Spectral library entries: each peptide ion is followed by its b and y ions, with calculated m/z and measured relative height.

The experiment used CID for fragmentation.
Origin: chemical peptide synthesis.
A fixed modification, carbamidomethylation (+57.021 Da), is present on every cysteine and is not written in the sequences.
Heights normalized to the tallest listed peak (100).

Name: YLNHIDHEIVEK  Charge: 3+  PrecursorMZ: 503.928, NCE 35
```text
617.350;100 (y5)
673.857;31 (y11^2)
682.336;20 (b11^2)
491.764;15 (y8^2)
560.293;14 (y9^2)
568.280;13 (b9^2)
377.708;11 (y6^2)
447.217;11 (b7^2)
488.308;9 (y4)
277.155;7 (b2)
756.367;6 (b6)
511.738;4 (b8^2)
375.224;3 (y3)
435.222;3 (y7^2)
754.409;3 (y6)
869.436;3 (y7)
982.520;3 (y8)
276.155;2 (y2)
378.687;2 (b6^2)
528.257;2 (b4)
641.341;2 (b5)
391.198;1 (b3)
```

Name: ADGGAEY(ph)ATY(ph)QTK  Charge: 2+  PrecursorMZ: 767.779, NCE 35
```text
791.333;100 (y6)
720.296;89 (y5)
744.224;84 (b7)
1034.363;83 (y7)
732.260;66 (y12^2)
674.747;61 (y11^2)
619.249;37 (y4)
1163.406;27 (y8)
815.261;25 (b8)
617.725;24 (y9^2)
376.219;23 (y3)
646.236;21 (y10^2)
1234.443;18 (y9)
1388.444;17 (b12)
916.308;14 (b9)
582.207;13 (y8^2)
501.194;10 (b6)
372.151;8 (b5)
1159.338;8 (b10)
244.093;7 (b3)
1287.397;6 (b11)
248.160;5 (y2)
517.685;5 (y7^2)
301.114;4 (b4)
396.170;3 (y6^2)
1291.464;3 (y10)
```

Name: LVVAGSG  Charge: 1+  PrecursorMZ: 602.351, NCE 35
```text
527.319;100 (b6)
390.198;55 (y5)
383.265;52 (b4)
440.287;52 (b5)
312.228;27 (b3)
291.130;20 (y4)
213.160;11 (b2)
220.093;3 (y3)
489.267;2 (y6)
```

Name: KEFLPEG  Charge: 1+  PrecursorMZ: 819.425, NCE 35
```text
518.297;100 (b4)
258.145;19 (b2)
744.393;18 (b6)
302.135;17 (y3)
415.219;6 (y4)
615.350;4 (b5)
405.213;2 (b3)
562.287;2 (y5)
```

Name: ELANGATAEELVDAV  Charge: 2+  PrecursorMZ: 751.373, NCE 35
```text
657.320;100 (b7)
1198.595;58 (b12)
1099.527;35 (b11)
728.357;33 (b8)
556.273;29 (b6)
645.345;29 (y6)
946.473;27 (y9)
857.400;25 (b9)
986.443;21 (b10)
1313.622;21 (b13)
304.150;17 (y3)
774.388;15 (y7)
845.425;13 (y8)
1384.659;12 (b14)
1188.574;10 (y12)
403.219;8 (y4)
516.303;8 (y5)
1074.531;6 (y11)
314.171;4 (b3)
428.214;4 (b4)
485.235;4 (b5)
1017.510;4 (y10)
```

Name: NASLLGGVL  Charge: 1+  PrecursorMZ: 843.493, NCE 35
```text
712.399;100 (b8)
499.287;10 (b5)
658.413;7 (y7)
458.297;6 (y5)
613.330;6 (b7)
556.309;3 (b6)
571.381;3 (y6)
```

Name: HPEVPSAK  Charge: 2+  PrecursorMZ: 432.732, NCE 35
```text
364.162;100 (b3)
727.398;54 (y7)
630.346;17 (y6)
235.119;16 (b2)
718.352;8 (b7)
402.235;6 (y4)
501.303;6 (y5)
147.113;2 (y1)
218.150;2 (y2)
463.230;2 (b4)
647.315;1 (b6)
```

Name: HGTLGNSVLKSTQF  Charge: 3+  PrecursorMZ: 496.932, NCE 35
```text
662.354;100 (b13^2)
723.404;39 (y6)
166.086;19 (y1)
383.696;15 (b8^2)
667.316;11 (b7)
610.320;10 (y5)
362.205;9 (y6^2)
440.238;6 (b9^2)
482.225;6 (y4)
766.384;6 (b8)
334.162;4 (b7^2)
598.325;4 (b12^2)
395.193;3 (y3)
411.740;3 (y7^2)
455.256;2 (y8^2)
547.801;2 (b11^2)
580.284;2 (b6)
879.468;2 (b9)
294.145;1 (y2)
296.135;1 (b3)
466.241;1 (b5)
504.285;1 (b10^2)
540.788;1 (y10^2)
822.472;1 (y7)
```

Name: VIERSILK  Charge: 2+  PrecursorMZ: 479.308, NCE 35
```text
811.504;100 (b7)
698.420;50 (b6)
745.457;37 (y6)
616.414;29 (y5)
429.774;20 (y7^2)
260.197;15 (y2)
147.113;14 (y1)
213.160;8 (b2)
460.313;7 (y4)
373.281;5 (y3)
498.303;5 (b4)
585.336;5 (b5)
858.541;5 (y7)
349.713;4 (b6^2)
308.711;2 (y5^2)
342.202;2 (b3)
406.255;2 (b7^2)
```

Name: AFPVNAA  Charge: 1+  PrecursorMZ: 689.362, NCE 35
```text
471.256;100 (y5)
600.314;52 (b6)
529.277;10 (b5)
415.234;6 (b4)
316.166;4 (b3)
275.135;3 (y3)
```

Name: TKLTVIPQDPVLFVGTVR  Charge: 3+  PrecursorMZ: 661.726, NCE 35
```text
432.257;100 (y4)
678.393;86 (y6)
494.303;74 (y9^2)
720.914;71 (y13^2)
531.325;65 (y5)
776.461;60 (b14^2)
791.477;55 (y7)
543.350;53 (b5)
987.599;40 (y9)
596.850;38 (b11^2)
653.392;36 (b12^2)
996.572;34 (b9)
656.434;26 (b6)
726.927;24 (b13^2)
877.514;24 (y16^2)
547.316;18 (b10^2)
1102.625;16 (y10)
375.235;14 (y3)
551.816;12 (y10^2)
804.972;11 (b15^2)
890.546;11 (y8)
498.790;10 (b9^2)
770.448;10 (y14^2)
881.545;9 (b8)
343.234;8 (b3)
444.282;8 (b4)
905.030;8 (b17^2)
1192.694;8 (b11)
1093.625;7 (b10)
396.242;6 (y7^2)
753.487;6 (b7)
339.700;5 (y6^2)
445.777;5 (y8^2)
855.495;5 (b16^2)
230.150;3 (b2)
274.187;3 (y2)
441.276;3 (b8^2)
820.972;3 (y15^2)
941.562;3 (y17^2)
1327.737;3 (y12)
272.179;2 (b5^2)
328.721;2 (b6^2)
1230.684;2 (y11)
1305.778;2 (b12)
377.247;1 (b7^2)
```

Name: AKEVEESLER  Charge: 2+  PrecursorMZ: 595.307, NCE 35
```text
762.363;100 (y6)
633.320;89 (y5)
990.474;85 (y8)
861.431;78 (y7)
200.139;70 (b2)
329.182;56 (b3)
504.278;56 (y4)
428.250;44 (b4)
557.293;44 (b5)
417.246;19 (y3)
304.162;15 (y2)
559.788;15 (y9^2)
686.336;15 (b6)
175.119;11 (y1)
495.741;7 (y8^2)
387.187;4 (b7^2)
886.452;4 (b8)
```